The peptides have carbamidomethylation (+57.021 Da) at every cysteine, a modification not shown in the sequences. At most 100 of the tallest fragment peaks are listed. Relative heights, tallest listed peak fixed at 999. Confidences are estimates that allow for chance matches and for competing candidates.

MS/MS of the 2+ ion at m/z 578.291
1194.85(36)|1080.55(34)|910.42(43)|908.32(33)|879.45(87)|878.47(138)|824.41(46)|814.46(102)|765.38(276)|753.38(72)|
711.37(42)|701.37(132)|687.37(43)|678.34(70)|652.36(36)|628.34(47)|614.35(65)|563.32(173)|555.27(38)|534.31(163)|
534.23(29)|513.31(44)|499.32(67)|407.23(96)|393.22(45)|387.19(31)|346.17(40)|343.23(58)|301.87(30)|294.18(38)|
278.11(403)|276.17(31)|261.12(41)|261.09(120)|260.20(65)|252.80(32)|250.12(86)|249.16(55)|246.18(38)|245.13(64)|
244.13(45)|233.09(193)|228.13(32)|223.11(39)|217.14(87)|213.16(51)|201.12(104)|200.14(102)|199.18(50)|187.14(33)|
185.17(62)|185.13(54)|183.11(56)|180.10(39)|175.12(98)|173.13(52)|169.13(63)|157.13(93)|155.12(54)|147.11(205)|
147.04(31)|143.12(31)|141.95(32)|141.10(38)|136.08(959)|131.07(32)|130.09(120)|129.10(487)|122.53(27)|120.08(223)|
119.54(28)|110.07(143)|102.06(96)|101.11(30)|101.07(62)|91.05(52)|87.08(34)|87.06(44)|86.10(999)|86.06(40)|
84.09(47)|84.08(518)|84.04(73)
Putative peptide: YNLSDGVM[+15.9949]LK
ID confidence: 99%
Modified residues: oxidation on M8
Molecular formula: C50H82N12O17S
Bonds covered: 7 of 9
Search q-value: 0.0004
Protein match: Probable nicotinate-nucleotide pyrophosphorylase [carboxylating] (nadC, B0MAU4)
Location: 154-163
Taxon: Anaerostipes caccae
Measured neutral mass: 1154.567 Da
Order not fixed by the main ion series: Y1-N2, G6-V7
Marked peaks: {"147.11": "y1", "260.20": "y2", "407.23": "y3", "563.32": "y5", "678.34": "y6", "765.38": "y7", "878.47": "y8", "278.11": "b2", "129.10": "y1-H2O", "130.09": "y1-NH3", "343.23": "y3-CH4SO", "499.32": "y5-CH4SO", "614.35": "y6-CH4SO", "261.09": "b2-NH3", "250.12": "a2", "173.13": "int LS-CO", "183.11": "int LS-H2O", "200.14": "int NL-CO", "201.12": "int LS", "228.13": "int NL", "261.12": "int M[+15.9949]L", "84.08": "immonium K-NH3", "86.10": "immonium L/I", "87.06": "immonium N", "101.11": "immonium K", "136.08": "immonium Y"}

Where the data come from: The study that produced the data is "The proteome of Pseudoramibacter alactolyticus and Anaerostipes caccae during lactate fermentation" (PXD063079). Species listed for the study: Anaerostipes caccae and Pseudoramibacter alactolyticus. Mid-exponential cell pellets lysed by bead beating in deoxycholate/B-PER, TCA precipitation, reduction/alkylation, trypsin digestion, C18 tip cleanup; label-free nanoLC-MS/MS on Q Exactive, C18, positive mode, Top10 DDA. Recorded for this sample: material: cells; time: mid-exponential phase. The protease here was trypsin. Instrument: Q Exactive (fragmentation by HCD).